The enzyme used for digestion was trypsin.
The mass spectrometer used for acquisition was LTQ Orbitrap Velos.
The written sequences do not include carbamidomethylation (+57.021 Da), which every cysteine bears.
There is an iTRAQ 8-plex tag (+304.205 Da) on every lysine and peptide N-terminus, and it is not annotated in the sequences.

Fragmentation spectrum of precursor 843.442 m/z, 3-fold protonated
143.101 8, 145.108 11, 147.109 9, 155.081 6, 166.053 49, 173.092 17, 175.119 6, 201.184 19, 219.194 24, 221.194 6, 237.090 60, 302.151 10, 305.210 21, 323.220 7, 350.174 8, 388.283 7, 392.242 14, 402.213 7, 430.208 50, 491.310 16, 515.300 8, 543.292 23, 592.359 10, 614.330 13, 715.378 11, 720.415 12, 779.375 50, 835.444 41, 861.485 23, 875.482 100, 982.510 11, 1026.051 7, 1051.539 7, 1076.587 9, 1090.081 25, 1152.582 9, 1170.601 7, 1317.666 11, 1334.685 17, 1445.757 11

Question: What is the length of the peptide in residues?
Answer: A total of 18 residues.

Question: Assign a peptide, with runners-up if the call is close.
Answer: SVTGADFSTFKPGFQIAM(+15.99) (0.99)

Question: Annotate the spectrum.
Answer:
166.053,y1
237.090,y2
350.174,y3
779.375,y7
392.242,b1
491.310,b2
592.359,b3
720.415,b5
835.444,b6
982.510,b7
1170.601,b9
1317.666,b10
875.482,b11^2
1026.051,b14^2
1090.081,b15^2
173.092,y2-CH4SO
715.378,y7-CH4SO
1051.539,b8-H2O
1152.582,b9-H2O
155.081,int(PG)
302.151,int(PGF)
430.208,int(PGFQ)
543.292,int(PGFQI)
614.330,int(PGFQIA)
305.210,cleaved tag

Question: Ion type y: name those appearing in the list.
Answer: y1, y2, y3 and y7.

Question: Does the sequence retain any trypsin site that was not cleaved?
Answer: There are none.

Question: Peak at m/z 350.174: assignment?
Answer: Peak at m/z 350.174, assigned y3: the last 3 residues (IAM), charge 1+.

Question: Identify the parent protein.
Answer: Uncharacterized protein (PHATRDRAFT_50236, B7GDE6), residues 247 to 264.